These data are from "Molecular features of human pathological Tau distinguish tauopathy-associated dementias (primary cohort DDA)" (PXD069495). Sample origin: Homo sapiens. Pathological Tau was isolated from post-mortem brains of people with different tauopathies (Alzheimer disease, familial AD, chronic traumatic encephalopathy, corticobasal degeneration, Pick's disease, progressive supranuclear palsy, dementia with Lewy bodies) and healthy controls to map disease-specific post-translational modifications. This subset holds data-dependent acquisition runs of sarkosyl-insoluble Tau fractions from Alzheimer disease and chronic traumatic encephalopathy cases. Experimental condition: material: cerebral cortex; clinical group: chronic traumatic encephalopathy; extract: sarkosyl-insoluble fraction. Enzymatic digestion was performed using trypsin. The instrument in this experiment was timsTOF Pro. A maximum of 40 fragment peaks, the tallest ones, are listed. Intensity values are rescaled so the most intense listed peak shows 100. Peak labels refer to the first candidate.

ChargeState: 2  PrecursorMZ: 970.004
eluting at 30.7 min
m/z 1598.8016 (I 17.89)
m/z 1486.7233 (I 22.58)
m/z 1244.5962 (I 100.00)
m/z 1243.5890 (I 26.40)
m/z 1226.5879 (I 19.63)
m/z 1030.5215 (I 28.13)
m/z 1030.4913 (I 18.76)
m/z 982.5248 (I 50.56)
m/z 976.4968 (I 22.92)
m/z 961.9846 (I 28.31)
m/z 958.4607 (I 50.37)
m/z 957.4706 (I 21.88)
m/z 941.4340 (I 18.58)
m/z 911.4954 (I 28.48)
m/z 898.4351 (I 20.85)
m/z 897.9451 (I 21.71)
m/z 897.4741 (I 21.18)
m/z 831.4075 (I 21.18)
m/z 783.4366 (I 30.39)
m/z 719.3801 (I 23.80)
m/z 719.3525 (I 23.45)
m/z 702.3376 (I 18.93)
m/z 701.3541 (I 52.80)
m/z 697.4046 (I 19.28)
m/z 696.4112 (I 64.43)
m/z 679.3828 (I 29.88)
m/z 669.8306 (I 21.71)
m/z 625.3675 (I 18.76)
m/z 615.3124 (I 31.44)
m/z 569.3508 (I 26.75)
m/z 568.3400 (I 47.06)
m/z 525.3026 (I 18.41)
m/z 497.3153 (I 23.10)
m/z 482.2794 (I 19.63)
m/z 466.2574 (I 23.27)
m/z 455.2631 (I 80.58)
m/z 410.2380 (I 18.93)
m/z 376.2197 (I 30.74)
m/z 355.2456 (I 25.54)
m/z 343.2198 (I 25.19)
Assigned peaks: no ion series assigned
Peptide call: none found